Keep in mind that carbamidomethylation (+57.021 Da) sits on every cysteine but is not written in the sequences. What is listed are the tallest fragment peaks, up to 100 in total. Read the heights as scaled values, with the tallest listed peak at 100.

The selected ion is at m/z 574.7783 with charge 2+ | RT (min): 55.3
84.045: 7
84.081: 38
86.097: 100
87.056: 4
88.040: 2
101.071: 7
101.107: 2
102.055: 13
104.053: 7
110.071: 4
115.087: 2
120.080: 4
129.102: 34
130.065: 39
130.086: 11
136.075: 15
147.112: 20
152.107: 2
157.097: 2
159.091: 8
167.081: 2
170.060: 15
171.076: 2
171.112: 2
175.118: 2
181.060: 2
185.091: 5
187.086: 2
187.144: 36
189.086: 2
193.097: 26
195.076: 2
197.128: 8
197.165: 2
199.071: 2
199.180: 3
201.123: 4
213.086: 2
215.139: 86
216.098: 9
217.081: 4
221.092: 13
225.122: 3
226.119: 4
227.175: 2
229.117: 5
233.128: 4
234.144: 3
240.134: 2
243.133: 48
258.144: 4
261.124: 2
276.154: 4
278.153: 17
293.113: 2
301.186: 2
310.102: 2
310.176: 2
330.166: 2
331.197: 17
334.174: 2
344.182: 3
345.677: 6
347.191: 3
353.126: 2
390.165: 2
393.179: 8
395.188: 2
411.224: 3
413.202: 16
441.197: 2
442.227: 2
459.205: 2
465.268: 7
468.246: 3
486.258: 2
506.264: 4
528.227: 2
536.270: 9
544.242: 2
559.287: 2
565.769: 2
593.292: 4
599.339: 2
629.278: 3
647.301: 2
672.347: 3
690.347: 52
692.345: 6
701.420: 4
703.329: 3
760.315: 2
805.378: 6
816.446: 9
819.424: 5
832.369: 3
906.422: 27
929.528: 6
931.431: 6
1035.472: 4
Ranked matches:
#1 LETDPSLDMK	confident, 99%
Chemical formula: C48H81N11O19S; Matched intensity: 61%; Bonds covered: 9 of 9; Neutral mass: 1147.542 Da
Matched peaks: 147.112 = y1; 278.153 = y2; 393.179 = y3; 506.264 = y4; 593.292 = y5; 690.347 = y6; 345.677 = y6²⁺; 805.378 = y7; 906.422 = y8; 1035.472 = y9; 243.133 = b2; 344.182 = b3; 459.205 = b4; 129.102 = y1-H2O; 130.086 = y1-NH3; 261.124 = y2-NH3; 225.122 = b2-H2O; 441.197 = b4-H2O; 215.139 = a2; 565.769 = p-H2O²⁺; 157.097 = internal PS-CO; 167.081 = internal PS-H2O; 185.091 = internal PS; 189.086 = internal TD-CO; 199.071 = internal TD-H2O; 201.123 = internal SL; 213.086 = internal DP; 217.081 = internal TD; 229.117 = internal LD; 413.202 = internal DPSL; 544.242 = internal PSLDM; 84.045 = imm E-H2O; 84.081 = imm K-NH3; 86.097 = imm L/I; 88.040 = imm D; 101.107 = imm K; 102.055 = imm E; 104.053 = imm M

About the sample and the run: Species sampled: Homo sapiens. Conditions of this sample: strain: K562; treatment: none (nuclear proteome); extract: nuclear extract, FASP digest; method: label-free, SAX fractionation; fraction: SAX pH 6. Fragmentation was carried out by HCD.